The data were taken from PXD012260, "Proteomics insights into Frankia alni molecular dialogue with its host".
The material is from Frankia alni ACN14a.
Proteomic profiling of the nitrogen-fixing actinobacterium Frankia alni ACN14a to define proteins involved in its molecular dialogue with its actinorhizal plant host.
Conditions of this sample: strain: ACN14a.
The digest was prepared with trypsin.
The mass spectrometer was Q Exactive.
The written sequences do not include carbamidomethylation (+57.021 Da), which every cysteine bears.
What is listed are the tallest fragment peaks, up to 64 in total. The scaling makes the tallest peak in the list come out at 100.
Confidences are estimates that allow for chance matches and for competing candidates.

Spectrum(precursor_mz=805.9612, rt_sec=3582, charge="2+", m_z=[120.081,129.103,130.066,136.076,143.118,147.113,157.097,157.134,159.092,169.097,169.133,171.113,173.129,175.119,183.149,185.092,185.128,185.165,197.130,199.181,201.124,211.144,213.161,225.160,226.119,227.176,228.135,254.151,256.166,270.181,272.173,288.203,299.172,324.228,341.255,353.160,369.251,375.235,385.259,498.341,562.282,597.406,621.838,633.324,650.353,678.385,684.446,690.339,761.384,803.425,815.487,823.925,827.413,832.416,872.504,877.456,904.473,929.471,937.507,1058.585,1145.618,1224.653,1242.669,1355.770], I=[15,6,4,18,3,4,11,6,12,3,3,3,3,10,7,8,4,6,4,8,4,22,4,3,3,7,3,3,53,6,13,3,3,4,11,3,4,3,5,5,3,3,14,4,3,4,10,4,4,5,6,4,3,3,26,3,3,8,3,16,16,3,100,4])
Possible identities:
1. VGVLPSWGMSVLLPR (99%)
Calculated mass: 1609.9014 Da
Explained intensity: 73%
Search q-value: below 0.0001
Organism: Frankia alni
Residues the ladder does not order: V1-G2
Fragment annotation: y1 175.119; y2 272.173; y3 385.259; y4 498.341; y5 597.406; y6 684.446; y7 815.487; y8 872.504; y9 1058.585; y10 1145.618; y11 1242.669; y11++ 621.838; y12++ 678.385; b2 157.097; b3 256.166; b4 369.251; y11-H2O 1224.653; a2 129.103; a4 341.255; LP-CO internal 183.149; PS internal 185.092; VL-CO internal 185.165; LL-CO internal 199.181; LP internal 211.144; VL internal 213.161; LL internal 227.176; GVL internal 270.181; LLP internal 324.228; W immonium 159.092